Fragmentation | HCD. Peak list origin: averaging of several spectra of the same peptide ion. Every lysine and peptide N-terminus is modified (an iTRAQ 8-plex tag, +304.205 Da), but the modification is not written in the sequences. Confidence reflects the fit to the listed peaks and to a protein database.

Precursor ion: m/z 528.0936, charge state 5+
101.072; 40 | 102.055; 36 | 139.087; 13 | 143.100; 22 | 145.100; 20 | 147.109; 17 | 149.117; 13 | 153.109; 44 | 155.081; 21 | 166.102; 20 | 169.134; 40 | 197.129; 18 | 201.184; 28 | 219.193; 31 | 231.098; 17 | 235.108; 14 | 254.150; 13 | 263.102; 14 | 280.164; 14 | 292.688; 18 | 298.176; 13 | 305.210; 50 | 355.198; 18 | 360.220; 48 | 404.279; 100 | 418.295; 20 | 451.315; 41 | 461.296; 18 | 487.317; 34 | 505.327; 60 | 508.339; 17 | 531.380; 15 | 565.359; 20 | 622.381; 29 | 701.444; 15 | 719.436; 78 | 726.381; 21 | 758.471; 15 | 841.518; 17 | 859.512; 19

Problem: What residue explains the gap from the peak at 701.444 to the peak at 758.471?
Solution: A difference of 57.027 is observed; it matches glycine (G), residue mass 57.021.

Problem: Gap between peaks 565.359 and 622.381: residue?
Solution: Gap 57.022: glycine (G), residue mass 57.021.

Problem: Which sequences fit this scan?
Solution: VTPVGTPVTEEDFLQPGNK - very strong, 99%

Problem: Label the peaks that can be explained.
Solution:
ion	m/z
imm(Q)	101.072
imm(E)	102.055
internal PG	155.081
internal PV-CO	169.134
internal PV	197.129
internal TE	231.098
internal DF-CO	235.108
internal PVG	254.150
internal DF	263.102
internal TPV-H2O	280.164
internal TPV	298.176
whole tag	305.210
internal TPVG	355.198
y4++	360.220
b1	404.279
y1	451.315
b2-H2O	487.317
b2	505.327
y2	565.359
y3	622.381
b4	701.444
y4	719.436
b5	758.471
b6	859.512

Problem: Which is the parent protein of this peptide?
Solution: Fructose-1,6-bisphosphatase class 1 (fbp, P0A993), residues 134 to 152.

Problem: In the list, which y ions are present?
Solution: y1, y2, y3 and y4.